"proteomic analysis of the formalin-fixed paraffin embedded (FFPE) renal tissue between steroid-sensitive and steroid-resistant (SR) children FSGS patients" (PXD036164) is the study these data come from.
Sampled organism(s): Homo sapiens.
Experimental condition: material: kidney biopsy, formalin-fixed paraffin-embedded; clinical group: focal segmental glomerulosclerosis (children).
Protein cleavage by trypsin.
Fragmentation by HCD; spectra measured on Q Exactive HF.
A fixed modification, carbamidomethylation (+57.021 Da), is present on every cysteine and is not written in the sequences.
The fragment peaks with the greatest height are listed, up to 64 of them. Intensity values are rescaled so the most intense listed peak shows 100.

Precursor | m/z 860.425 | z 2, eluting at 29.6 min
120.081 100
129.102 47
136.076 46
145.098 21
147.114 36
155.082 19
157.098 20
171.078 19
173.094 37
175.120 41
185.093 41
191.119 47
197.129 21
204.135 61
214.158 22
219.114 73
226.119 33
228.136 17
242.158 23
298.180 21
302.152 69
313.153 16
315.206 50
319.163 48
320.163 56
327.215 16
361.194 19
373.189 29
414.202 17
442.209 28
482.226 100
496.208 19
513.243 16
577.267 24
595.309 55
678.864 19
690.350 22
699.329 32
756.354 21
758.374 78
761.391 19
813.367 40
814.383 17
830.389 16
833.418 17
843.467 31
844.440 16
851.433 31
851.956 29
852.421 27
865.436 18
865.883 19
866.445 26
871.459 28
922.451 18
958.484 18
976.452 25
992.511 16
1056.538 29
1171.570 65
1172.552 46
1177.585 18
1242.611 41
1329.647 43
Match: FATASADGQIYIYDGK
Confidence: very strong
Modified residues: none
Elemental formula: C78H114N18O26
Monoisotopic mass: 1718.8152 Da
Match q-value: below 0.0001
Protein: WD repeat-containing protein 1 (WDR1, O75083)
Location: 204-219
Organism: Homo sapiens
Order not fixed by the main ion series: F1-A2, G8-Q9
What each peak is: F immonium 120.081, y1-H2O 129.102, Y immonium 136.076, internal AT-CO 145.098, y1 147.114, internal AT-H2O 155.082, internal AT 173.094, a2 191.119, y2 204.135, b2 219.114, b3-H2O 302.152, y3 319.163, b3 320.163, b4-H2O 373.189, internal DGQI 414.202, y4 482.226, y5 595.309, y6 758.374, y7 871.459, y9 1056.538, y10 1171.570, y11 1242.611, y12 1329.647